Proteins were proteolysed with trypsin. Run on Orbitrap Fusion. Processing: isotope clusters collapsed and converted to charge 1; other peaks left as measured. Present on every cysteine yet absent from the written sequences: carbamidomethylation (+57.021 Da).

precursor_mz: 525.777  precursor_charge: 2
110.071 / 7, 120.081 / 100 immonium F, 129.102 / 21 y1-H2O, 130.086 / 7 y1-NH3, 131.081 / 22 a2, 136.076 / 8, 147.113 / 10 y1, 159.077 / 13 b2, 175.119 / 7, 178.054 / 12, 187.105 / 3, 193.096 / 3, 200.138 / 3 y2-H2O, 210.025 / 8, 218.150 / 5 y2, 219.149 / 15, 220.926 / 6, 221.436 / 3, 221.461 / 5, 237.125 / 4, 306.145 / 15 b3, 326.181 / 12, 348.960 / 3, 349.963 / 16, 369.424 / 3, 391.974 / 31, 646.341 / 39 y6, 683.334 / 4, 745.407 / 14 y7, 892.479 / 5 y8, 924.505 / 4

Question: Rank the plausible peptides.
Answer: SAFVGEELAK [99%]